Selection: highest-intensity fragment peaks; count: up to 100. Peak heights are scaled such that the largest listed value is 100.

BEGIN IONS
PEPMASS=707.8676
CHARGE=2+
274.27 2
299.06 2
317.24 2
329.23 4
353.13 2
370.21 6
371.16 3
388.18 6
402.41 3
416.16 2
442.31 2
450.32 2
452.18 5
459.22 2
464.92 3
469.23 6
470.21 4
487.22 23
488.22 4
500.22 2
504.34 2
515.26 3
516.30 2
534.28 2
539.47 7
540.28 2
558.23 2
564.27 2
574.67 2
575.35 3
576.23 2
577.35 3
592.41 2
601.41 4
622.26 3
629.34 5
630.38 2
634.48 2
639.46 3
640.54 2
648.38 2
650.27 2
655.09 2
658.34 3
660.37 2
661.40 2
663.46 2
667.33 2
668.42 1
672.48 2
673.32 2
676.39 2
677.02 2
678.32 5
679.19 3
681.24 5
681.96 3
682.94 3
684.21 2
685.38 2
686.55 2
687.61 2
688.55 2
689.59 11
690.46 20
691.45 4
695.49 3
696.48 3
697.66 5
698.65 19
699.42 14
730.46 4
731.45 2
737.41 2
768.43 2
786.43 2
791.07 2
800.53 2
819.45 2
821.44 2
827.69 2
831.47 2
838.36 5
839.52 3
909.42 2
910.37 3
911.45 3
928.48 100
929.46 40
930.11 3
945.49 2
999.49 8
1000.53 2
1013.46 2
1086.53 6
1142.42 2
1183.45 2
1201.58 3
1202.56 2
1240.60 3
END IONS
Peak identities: y2 at 274.27; b3 at 329.23; a4 at 388.18; a5 at 459.22; b5-H2O at 469.23; b5 at 487.22; b5 isotope at 488.22; y4 at 515.26; y5 at 629.34; y5 isotope at 630.38; y12^2 at 658.34; b7-H2O at 667.33; b7 at 685.38; p-H2O^2 at 698.65; y6 at 730.46; y6 isotope at 731.45; y7 at 831.47; y8 at 928.48; y8 isotope at 929.46; y9 at 999.49; y9 isotope at 1000.53; y10 at 1086.53; y11 at 1201.58; y11 isotope at 1202.56; b12 at 1240.60
Proposed sequence: VNDSAPTTNLQVR (confident, 99%)
Chemical formula: C58H99N19O22
Monoisotopic mass: 1413.7212 Da
Precursor mass error: -0.4 ppm
Explained intensity: 53%
Bond coverage: 11 of 12
Observed mass: 1413.721 Da
Residues the ladder does not order: L10-Q11

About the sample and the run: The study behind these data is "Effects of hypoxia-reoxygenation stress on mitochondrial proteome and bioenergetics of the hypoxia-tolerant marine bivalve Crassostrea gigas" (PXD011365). The biological source of the sample is Magallana gigas. Conditions of this sample: material: gill mitochondria; extract: phosphoprotein-enriched mitochondrial proteins. The digest was prepared with trypsin. The fragment scans are low resolution (about ±0.5 m/z).